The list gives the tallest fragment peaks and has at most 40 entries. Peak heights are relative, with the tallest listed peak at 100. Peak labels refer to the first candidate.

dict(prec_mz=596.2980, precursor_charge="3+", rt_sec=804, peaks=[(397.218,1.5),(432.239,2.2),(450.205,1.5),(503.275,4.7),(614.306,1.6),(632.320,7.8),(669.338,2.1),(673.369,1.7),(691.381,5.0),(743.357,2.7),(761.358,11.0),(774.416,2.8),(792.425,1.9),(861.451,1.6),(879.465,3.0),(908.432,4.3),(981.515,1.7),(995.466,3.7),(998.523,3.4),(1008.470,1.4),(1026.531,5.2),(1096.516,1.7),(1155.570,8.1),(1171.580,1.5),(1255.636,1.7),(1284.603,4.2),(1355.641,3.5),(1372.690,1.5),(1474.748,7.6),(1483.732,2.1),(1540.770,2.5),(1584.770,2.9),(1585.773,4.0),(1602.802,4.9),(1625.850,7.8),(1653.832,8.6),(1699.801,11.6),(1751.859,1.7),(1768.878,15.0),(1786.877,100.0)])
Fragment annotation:
  432.239 y4+
  503.275 y5+ +A
  632.320 y6+ +E
  761.358 y7+ +E
  908.432 y8+ +F
  995.466 y9+ +S
  1096.516 y10+ +T
  669.338 y12++ +KI
  1474.748 y13+ +H
  1602.802 y14+ +Q
  450.205 b4+
  691.381 b6+ +KI
  792.425 b7+ +T
  879.465 b8+ +S
  1026.531 b9+ +F
  1155.570 b10+ +E
  1284.603 b11+ +E
  1355.641 b12+ +A
  1483.732 b13+ +K
  1540.770 b14+ +G
  1653.832 b15+ +L
  614.306 y6-H2O+
  743.357 y7-H2O+
  1584.770 y14-H2O+
  1585.773 y14-NH3+
  673.369 b6-H2O+
  774.416 b7-H2O+
  861.451 b8-H2O+
  998.523 a9+
  1625.850 a15+
  1786.877 precursor+
Potential peptides:
  SPQHKITSFEEAKGLD 99%
Monoisotopic mass: 1785.8897 Da | Mass error: -9.8 ppm | Source protein: Protein phosphatase 3 catalytic subunit alpha (Ppp3ca, P63329) | Taxon: Rattus norvegicus | Observed mass: 1785.872 Da

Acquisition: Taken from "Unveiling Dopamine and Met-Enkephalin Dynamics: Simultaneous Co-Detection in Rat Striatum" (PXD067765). In terms of species, the sample is from Rattus norvegicus. Released neuropeptides captured on C18 microbeads placed on striatal slices, eluted and analysed by nanoLC-nanoESI-TIMS-MS/MS on a Bruker timsTOF Pro 2. No enzymatic digestion preceded the measurement of these peptides. MS used: timsTOF Pro 2.